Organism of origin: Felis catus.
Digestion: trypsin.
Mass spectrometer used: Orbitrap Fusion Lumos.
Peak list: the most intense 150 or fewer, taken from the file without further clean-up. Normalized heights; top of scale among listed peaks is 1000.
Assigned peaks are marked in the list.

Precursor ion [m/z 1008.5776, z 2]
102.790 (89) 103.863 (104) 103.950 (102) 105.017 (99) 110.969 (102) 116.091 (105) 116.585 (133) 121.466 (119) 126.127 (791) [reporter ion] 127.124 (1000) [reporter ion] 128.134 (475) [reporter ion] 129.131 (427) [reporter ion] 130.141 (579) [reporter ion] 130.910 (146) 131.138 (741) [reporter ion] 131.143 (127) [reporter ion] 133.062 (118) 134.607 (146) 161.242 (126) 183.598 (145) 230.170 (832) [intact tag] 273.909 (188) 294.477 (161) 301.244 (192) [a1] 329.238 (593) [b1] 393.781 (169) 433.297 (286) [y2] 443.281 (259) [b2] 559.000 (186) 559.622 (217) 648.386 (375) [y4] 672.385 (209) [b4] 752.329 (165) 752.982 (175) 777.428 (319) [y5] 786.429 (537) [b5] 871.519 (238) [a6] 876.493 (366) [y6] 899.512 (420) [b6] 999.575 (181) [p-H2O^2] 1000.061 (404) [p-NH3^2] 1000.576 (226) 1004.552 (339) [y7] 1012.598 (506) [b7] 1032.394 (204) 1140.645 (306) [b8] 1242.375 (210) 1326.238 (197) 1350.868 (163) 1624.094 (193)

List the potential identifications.
(+229.16)-VNTQNLLQVENTGK(+229.16), near certain

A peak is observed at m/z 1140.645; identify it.
m/z 1140.645 = b8; the first 8 residues (VNTQNLLQ), charge 1+.

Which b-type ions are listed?
b1, b2, b4, b5, b6, b7 and b8.

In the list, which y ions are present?
y2, y4, y5, y6 and y7.

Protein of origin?
Phenazine biosynthesis like protein domain containing (PBLD, A0ABI7ZBV2), residues 179 to 192.